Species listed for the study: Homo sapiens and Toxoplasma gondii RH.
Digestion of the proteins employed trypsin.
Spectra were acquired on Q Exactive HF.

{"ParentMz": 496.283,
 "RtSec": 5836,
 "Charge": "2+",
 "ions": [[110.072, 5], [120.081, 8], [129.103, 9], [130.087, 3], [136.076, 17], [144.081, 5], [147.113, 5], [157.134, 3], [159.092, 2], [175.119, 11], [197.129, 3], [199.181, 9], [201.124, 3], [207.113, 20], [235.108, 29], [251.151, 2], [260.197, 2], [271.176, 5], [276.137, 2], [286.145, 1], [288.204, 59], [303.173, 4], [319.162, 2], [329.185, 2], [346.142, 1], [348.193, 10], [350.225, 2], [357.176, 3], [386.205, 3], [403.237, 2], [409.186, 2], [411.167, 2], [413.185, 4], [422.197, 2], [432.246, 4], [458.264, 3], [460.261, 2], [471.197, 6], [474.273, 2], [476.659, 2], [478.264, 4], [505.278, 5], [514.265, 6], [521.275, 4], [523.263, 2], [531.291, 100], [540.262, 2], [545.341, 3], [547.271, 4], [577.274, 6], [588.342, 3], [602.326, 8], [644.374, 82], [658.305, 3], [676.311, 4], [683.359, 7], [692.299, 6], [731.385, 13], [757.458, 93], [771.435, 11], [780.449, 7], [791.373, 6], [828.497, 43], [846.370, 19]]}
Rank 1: YALIGADLR [near certain]
Modifications: none; Explained intensity: 69%; Cleavages seen: 7 of 8; Source protein: [phosphatase 2A protein]-leucine-carboxy methyltransferase (BN1205_059680, B9Q799); Position in protein: 261-269; Taxon: Toxoplasma gondii; Order not shown by the fragments: A6-D7
What each peak is: 136.076 imm(Y) | 175.119 y1 | 207.113 a2 | 235.108 b2 | 271.176 y2-NH3 | 288.204 y2 | 348.193 b3 | 357.176 int IGAD | 386.205 y3-NH3 | 474.273 y4 | 514.265 y5-NH3 | 531.291 y5 | 644.374 y6 | 757.458 y7 | 828.497 y8